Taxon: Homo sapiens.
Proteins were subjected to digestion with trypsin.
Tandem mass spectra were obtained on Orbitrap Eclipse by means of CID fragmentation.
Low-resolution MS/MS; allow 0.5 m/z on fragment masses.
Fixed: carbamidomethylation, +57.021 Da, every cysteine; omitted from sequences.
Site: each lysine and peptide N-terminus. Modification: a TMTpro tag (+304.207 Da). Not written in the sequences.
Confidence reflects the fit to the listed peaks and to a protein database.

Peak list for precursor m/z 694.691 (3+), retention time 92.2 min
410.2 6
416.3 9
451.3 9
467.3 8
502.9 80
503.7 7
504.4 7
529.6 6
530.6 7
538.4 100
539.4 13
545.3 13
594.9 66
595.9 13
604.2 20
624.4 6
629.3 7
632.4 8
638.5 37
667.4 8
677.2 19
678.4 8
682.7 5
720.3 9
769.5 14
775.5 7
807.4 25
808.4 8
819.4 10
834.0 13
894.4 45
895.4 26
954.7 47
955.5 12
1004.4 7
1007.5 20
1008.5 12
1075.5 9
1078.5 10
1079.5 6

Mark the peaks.
410.2  b4(2+)
416.3  y3
467.3  b5(2+)
502.9  b6(2+)
504.4  y8(2+)
538.4  b7(2+)
545.3  y4
594.9  b8(2+)
629.3  b9-18(2+)
632.4  y11(2+)
638.5  b9(2+)
720.3  b3
769.5  b11(2+)
807.4  y6
808.4  y6 iso1
819.4  b4
834.0  b12(2+)
894.4  y7
895.4  y7 iso1
954.7  b14(2+)
1004.4  b6
1007.5  y8
1008.5  y8 iso1
1075.5  b7
1078.5  y9
1079.5  y9 iso1

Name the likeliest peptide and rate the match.
NWDVNAALSDFEQLR [very strong, 99%]